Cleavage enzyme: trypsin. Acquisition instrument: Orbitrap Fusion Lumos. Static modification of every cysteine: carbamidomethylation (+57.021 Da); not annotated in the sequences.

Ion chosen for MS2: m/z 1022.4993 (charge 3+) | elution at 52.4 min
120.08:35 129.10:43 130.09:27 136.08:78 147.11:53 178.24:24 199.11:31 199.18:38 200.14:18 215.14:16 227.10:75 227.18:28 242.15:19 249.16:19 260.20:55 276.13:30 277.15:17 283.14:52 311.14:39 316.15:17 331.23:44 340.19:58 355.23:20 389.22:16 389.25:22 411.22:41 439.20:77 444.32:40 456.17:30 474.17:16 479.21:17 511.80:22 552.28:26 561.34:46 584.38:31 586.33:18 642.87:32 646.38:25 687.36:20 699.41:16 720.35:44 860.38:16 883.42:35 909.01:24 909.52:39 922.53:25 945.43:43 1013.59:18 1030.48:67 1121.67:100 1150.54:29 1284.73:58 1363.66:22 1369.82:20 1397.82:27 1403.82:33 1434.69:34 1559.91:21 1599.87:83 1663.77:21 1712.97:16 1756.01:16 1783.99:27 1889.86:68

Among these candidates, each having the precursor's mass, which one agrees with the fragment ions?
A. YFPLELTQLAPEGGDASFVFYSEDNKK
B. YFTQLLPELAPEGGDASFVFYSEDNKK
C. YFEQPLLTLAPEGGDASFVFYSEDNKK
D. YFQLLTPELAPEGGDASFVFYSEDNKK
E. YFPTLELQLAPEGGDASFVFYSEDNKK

(D)

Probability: 0.99
Peak labels:
120.08 imm(F)
129.10 y1-H2O
130.09 y1-NH3
136.08 imm(Y)
147.11 y1
283.14 a2
311.14 b2
340.19 internal PEL
355.23 internal QLL
389.22 internal FQL
389.25 y3
411.22 internal PELA
439.20 b3
456.17 internal PEGGD
552.28 b4
720.35 y6
883.42 y7
945.43 y17 2+
1030.48 y8
1150.54 y21 2+
1363.66 y11
1434.69 y12
1663.77 y15
1889.86 y17
Likely interfering peptide: ILPSRDNIIVYISDIAIK [z=2] - b2 227.18, y2 260.20, y3 331.23, y4 444.32, y6 646.38, b8 909.52, y8 922.53, b10 1121.67, b11 1284.73, b12 1397.82, b14 1599.87, b15 1712.97, b16 1783.99